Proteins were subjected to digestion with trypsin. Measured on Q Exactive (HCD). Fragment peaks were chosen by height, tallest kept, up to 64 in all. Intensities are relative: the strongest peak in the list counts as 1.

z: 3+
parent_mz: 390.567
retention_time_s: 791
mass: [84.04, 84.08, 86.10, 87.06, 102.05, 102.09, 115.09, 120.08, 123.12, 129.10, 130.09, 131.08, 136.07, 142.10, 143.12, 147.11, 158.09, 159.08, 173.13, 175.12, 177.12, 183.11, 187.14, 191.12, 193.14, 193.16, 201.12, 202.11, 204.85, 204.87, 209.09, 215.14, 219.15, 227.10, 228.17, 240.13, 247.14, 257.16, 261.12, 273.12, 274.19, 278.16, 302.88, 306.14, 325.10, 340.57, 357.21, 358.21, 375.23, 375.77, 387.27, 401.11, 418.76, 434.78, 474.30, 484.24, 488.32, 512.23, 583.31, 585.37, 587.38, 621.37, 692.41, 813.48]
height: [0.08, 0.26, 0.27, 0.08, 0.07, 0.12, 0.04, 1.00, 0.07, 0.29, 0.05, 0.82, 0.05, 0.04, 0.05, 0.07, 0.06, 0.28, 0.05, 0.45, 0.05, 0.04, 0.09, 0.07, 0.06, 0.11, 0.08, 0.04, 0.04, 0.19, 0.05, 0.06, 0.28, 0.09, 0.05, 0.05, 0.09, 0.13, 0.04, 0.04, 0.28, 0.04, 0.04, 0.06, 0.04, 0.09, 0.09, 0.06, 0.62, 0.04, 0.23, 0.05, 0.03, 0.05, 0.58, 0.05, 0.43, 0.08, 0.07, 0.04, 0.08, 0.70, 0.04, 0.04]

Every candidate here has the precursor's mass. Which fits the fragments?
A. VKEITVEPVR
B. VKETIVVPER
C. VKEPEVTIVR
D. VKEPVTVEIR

C - VKEPEVTIVR.

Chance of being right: 99%
Assigned peaks: E-H2O immonium = 84.04 | K-NH3 immonium = 84.08 | L/I immonium = 86.10 | E immonium = 102.05 | y1-NH3+ = 158.09 | y1+ = 175.12 | b2+ = 228.17 | y2-NH3+ = 257.16 | y2+ = 274.19 | b3+ = 357.21 | y3+ = 387.27 | internal-KEPE = 484.24 | y4+ = 488.32 | b5+ = 583.31 | y5+ = 587.38 | y7+ = 813.48
Probable second peptide in the scan: SAFVTVR, 2+, precursor 390.22. Ions: b2+ = 159.08 | b3+ = 306.14 | y3+ = 375.23 | y4+ = 474.30 | y5+ = 621.37 | y6+ = 692.41